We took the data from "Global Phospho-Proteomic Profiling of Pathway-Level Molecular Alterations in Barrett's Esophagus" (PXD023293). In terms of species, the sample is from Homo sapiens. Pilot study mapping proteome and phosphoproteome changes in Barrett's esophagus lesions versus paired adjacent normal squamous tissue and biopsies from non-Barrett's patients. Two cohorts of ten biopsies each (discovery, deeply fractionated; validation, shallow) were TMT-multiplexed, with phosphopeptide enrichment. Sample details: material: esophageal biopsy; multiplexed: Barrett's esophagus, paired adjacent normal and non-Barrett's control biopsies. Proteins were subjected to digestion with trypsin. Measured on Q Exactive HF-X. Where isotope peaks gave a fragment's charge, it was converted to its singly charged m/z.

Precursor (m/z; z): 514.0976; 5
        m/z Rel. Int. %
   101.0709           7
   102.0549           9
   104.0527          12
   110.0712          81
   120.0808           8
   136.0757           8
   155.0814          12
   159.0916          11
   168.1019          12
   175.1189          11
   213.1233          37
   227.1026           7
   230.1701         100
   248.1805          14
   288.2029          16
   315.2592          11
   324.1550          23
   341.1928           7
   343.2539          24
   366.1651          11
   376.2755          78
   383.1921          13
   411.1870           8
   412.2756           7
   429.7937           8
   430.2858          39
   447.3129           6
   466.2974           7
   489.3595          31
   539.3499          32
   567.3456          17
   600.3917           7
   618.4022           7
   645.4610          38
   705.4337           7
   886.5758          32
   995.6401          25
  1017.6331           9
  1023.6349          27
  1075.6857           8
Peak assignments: 376.28 (y1 +K[+229.1629]); 645.46 (y3 +LR); 343.25 (b1 +[+229.1629]-I); 430.29 (b2 +S); 567.35 (b3 +H); 412.28 (b2-H2O); 315.26 (a1); 539.35 (a3); 227.10 (internal-PE); 341.19 (internal-PSR); 102.05 (imm E); 104.05 (imm M); 110.07 (imm H); 230.17 (intact tag)
Peptide: [+229.1629]-ISHMPSRPELSAVATDLRK[+229.1629] - probable
Mods: a TMT 6/10/11-plex tag on the N-terminus and a TMT 6/10/11-plex tag on K19 | Chemical formula: C106[13C]8H194N30[15N]2O32S | Theoretical neutral mass: 2565.4467 Da | Error: +1.9 ppm | Explained intensity: 56% | Organism: Homo sapiens | Order taken from the database: M4-D16, L17-R18